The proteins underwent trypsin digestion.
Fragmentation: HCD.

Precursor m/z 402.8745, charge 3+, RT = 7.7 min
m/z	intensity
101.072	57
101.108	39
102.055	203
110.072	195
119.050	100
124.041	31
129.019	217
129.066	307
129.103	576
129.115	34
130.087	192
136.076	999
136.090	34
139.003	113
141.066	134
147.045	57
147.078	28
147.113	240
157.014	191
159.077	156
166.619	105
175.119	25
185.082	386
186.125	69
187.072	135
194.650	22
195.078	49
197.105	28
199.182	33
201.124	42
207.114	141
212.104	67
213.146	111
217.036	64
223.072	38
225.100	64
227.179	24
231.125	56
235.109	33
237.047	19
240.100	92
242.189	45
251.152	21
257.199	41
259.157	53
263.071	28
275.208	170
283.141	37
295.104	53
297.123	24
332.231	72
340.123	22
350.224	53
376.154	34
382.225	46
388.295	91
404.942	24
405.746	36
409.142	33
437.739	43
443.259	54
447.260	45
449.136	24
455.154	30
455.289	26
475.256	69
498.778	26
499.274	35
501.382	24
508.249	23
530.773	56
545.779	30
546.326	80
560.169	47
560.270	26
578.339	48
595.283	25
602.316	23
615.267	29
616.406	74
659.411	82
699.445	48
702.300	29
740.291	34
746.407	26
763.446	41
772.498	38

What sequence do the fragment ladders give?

Precursor record: m/z 402.8745 | charge 3+ | neutral mass 1205.602 Da.

From a start of water plus a proton (19.018), the y ions read from the C-terminal end:
y1 147.113: +128.095 = K
y2 275.208: +128.095 = K
y3 388.295: +113.087 = L/I
y4 501.382: +113.087 = L/I
y5 616.406: +115.024 = D
y6 763.446: +147.040 = M(+15.99)
Gap between the last y ion and the whole peptide (MH+): 443.16 = a gap, not read here

From these steps alone: <443.16>M[+15.9949]DLLKK. L stands for leucine or isoleucine, which have the same mass.

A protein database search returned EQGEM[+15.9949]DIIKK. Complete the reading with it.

- EQGE: calculated 443.165, observed 443.16
Peptide mass: 1205.596 Da (calculated).

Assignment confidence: confident, 99%
Labelled peaks: 147.113 is y(1), 275.208 is y(2), 388.295 is y(3), 194.650 is y(3)(2+), 501.382 is y(4), 616.406 is y(5), 763.446 is y(6), 382.225 is y(6)(2+), 475.256 is y(8)(2+), 129.103 is y(1)-18, 130.087 is y(1)-17, 257.199 is y(2)-18, 699.445 is y(6)-64, 746.407 is y(6)-17, 350.224 is y(6)-64(2+), 437.739 is y(7)-18(2+), 443.259 is y(8)-64(2+), 530.773 is y(9)-17(2+), 240.100 is b(2)-18, 297.123 is b(3)-18, 102.055 is a(1), 101.072 is Imm-Q, 101.108 is Imm-K